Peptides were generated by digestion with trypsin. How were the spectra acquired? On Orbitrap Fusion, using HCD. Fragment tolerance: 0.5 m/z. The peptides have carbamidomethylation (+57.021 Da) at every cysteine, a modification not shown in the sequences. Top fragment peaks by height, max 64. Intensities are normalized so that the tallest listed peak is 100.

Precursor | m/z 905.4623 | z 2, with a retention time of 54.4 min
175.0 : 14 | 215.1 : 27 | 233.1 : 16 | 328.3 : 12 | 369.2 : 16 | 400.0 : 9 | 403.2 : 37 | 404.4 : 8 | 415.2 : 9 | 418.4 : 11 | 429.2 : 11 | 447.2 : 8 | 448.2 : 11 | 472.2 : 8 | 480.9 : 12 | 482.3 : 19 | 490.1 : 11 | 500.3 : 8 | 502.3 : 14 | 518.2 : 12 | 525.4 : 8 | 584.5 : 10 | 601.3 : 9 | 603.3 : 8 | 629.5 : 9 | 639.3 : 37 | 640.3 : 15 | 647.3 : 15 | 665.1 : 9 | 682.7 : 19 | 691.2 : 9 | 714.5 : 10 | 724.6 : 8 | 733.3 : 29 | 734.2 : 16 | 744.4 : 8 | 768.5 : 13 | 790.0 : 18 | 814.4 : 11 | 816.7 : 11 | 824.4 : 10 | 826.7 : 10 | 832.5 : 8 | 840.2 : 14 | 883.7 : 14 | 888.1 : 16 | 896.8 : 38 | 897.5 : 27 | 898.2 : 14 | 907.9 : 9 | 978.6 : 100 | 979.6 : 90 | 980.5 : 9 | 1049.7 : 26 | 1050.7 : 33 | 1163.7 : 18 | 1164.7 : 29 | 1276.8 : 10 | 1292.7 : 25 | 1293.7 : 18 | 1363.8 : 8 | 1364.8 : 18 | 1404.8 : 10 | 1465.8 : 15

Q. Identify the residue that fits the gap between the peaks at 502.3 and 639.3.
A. Subtraction gives 137.0, which matches the residue mass of histidine (H) (137.1).

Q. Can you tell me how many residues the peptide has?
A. It contains 16 residues.

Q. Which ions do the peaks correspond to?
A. 175.0 [y1 +R]; 403.2 [y3 +VE]; 502.3 [y4 +V]; 639.3 [y5 +H]; 768.5 [y6 +E]; 978.6 [y8 +PL]; 1049.7 [y9 +A]; 525.4 [y9^2]; 1163.7 [y10 +N]; 1292.7 [y11 +E]; 1363.8 [y12 +A]; 840.2 [y15^2 +TLT]; 233.1 [b2 +MT]; 447.2 [b4 +LT]; 518.2 [b5 +A]; 647.3 [b6 +E]; 832.5 [b8 +NA]; 215.1 [b2-H2O]; 328.3 [b3-H2O]; 429.2 [b4-H2O]; 500.3 [b5-H2O]; 744.4 [b7-NH3]; 814.4 [b8-H2O]; 733.3 [a7 or y13^2]; 896.8 [precursor-H2O^2]; 404.4 [y3 M+1]; 640.3 [y5 M+1]; 1293.7 [y11 M+1]

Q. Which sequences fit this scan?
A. MTLTAENAPLEHVVER [almost certain, 99%]